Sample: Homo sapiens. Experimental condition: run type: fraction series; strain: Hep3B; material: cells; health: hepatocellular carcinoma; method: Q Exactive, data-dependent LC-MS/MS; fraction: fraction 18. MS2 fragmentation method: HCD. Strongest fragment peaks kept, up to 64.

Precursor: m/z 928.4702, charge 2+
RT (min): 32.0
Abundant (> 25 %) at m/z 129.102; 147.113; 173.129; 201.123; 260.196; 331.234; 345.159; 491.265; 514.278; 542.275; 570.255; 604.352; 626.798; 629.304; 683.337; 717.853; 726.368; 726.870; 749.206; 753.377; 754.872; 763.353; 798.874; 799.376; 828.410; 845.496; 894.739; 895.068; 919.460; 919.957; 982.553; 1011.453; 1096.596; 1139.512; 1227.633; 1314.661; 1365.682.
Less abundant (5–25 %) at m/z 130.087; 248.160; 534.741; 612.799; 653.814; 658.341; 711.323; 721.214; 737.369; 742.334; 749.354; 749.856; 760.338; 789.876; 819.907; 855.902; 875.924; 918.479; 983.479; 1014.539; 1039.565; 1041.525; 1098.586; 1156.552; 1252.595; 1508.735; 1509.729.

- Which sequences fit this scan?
  SIFGHSMGGHGALIC(cam)ALK
Assignment confidence: 99%

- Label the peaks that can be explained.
    129.10 y1-H2O
  130.09 y1-NH3
  147.11 y1
  173.13 a2
  201.12 b2
  260.20 y2
  331.23 y3
  345.16 internal-IC(cam)A
  491.27 y4
  514.28 a5
  534.74 b11++
  542.28 b5
  570.26 b12++
  604.35 y5
  626.80 b13++
  629.30 b6
  683.34 b14++
  717.85 y14-NH3++
  726.37 y14++
  726.87 y14++ M+1
  742.33 b7-H2O
  754.87 y15++
  760.34 b7
  763.35 b15++
  789.88 b16-H2O++
  798.87 b16++
  799.38 b16++ M+1
  819.91 y16-NH3++
  828.41 y16++
  845.50 y8
  919.46 precursor-H2O++
  919.96 precursor-NH3++
  982.55 y9
  1011.45 b10
  1039.57 y10
  1096.60 y11
  1139.51 b12
  1227.63 y12
  1252.60 b13
  1314.66 y13
  1365.68 b14
  1508.74 y15
  1509.73 y15 M+1